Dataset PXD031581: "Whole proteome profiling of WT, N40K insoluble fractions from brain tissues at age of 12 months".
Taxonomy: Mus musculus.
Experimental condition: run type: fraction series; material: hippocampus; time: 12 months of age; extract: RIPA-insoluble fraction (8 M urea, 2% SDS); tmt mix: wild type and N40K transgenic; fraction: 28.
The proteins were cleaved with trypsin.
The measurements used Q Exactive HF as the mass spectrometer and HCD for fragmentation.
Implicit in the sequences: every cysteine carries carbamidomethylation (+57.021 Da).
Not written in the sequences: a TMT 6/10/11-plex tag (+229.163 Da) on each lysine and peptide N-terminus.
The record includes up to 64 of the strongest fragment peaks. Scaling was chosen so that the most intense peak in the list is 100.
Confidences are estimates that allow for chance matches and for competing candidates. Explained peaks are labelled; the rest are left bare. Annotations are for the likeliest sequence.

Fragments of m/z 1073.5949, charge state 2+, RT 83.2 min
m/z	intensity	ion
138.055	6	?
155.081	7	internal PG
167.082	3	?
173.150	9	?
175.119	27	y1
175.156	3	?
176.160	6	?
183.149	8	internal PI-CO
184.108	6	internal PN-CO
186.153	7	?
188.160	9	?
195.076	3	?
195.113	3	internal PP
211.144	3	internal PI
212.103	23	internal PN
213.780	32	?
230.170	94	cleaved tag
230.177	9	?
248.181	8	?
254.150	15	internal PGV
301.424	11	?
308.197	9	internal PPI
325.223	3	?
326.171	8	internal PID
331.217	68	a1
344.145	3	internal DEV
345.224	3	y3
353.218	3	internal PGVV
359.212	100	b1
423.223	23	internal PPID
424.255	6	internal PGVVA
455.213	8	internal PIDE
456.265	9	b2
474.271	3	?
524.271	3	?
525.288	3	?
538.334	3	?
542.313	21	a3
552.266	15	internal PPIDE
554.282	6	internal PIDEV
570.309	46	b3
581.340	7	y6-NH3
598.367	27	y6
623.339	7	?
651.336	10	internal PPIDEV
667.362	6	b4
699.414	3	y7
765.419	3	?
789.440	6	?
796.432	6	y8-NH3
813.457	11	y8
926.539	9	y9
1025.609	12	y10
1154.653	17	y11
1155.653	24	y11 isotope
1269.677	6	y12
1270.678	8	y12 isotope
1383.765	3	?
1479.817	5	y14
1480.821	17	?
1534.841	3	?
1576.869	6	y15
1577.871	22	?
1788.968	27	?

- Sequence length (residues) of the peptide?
  18 amino acid residues.

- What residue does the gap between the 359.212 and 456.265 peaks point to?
  They sit 97.053 apart, and that matches proline (P) (residue mass 97.053).

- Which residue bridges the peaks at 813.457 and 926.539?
  For a gap of 113.082, the match is leucine or isoleucine (L/I), with residue mass 113.084.

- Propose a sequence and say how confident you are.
  1. EPNPPIDEVINTPGVVAR (99%)